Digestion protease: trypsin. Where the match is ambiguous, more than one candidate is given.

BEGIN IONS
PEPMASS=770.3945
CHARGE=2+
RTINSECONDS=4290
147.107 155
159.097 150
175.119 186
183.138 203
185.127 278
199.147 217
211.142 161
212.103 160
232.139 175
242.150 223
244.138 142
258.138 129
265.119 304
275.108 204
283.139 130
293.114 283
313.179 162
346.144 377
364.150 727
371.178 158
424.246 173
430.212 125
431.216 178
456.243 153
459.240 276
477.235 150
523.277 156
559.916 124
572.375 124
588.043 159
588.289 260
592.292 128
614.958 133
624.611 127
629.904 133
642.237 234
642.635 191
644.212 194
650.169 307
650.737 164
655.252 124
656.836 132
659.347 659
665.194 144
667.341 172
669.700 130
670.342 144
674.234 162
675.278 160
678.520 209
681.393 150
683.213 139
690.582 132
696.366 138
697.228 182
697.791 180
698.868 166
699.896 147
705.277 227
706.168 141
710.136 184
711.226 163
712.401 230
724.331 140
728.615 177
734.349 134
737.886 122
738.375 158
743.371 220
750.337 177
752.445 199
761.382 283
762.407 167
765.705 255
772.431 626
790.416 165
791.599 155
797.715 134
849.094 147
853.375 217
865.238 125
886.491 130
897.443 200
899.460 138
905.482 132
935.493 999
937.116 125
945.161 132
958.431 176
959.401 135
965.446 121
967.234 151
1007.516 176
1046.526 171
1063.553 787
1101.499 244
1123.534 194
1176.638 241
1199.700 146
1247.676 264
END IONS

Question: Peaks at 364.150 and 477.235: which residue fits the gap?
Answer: For a gap of 113.085, the match is leucine or isoleucine (L/I), with residue mass 113.084.

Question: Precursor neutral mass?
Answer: A neutral mass of 1538.774 Da follows from (m/z − 1.00728) × 2.

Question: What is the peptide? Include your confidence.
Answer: EYALQYLAENIGR
Estimated probability: 99%

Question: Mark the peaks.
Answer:
  175.119 y1
  232.139 y2
  265.119 a2
  293.114 b2
  346.144 b3-H2O
  364.150 b3
  477.235 b4
  523.277 y9-H2O²⁺
  659.347 y6
  761.382 precursor-H2O²⁺
  772.431 y7
  935.493 y8
  1046.526 y9-NH3
  1063.553 y9
  1176.638 y10
  1247.676 y11

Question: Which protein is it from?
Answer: Uncharacterized protein (TGME49_222050, S8GJL0), residues 1410 to 1422.